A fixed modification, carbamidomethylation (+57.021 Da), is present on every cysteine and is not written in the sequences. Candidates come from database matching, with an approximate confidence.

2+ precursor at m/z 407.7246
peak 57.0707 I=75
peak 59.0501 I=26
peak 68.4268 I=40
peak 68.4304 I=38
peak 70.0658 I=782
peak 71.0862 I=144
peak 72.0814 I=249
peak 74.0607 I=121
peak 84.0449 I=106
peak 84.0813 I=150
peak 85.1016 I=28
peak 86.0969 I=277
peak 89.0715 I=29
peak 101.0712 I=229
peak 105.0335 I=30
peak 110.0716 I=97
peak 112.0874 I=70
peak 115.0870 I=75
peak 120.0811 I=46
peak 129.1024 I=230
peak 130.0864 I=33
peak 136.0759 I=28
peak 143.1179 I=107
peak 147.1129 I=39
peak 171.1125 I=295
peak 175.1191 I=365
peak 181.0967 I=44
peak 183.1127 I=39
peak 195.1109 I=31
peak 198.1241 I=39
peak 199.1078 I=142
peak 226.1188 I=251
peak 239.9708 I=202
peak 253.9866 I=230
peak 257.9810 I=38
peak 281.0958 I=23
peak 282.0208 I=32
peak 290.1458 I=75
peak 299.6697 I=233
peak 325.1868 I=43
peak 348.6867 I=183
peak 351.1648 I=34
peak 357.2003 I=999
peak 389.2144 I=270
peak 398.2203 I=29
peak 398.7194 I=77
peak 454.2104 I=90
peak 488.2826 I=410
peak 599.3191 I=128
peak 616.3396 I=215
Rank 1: TPQVVDR
Probability: 99%
Could also be: none
Chemical formula: C34H59N11O12
Monoisotopic mass: 813.4345 Da
Precursor error: +0.2 ppm
Matched intensity: 70%
Taxon: Pseudomonas aeruginosa
Measured neutral mass: 813.435 Da
Assigned peaks:
* 357.20 = y6++
* 70.07 = immonium P
* 488.28 = y4
* 175.12 = y1
* 171.11 = a2
* 389.21 = y3
* 226.12 = internal PQ
* 72.08 = immonium V
* 299.67 = y5-H2O++
* 101.07 = immonium Q
* 616.34 = y5
* 348.69 = y6-NH3++
* 199.11 = b2
* 599.32 = y5-NH3
* 74.06 = a1
* 84.04 = immonium Q-NH3
* 398.72 = precursor-H2O++
* 290.15 = y2
* 112.09 = immonium R-NH3
* 181.10 = b2-H2O
* 325.19 = internal PQV
* 198.12 = internal PQ-CO

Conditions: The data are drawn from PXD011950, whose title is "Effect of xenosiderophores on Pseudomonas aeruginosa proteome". Material from Pseudomonas aeruginosa PAO1 was analysed. Sample details: strain: PAO1; material: cell lysate; medium: iron-starvation medium. For digestion, trypsin was used. MS/MS acquired on Q Exactive.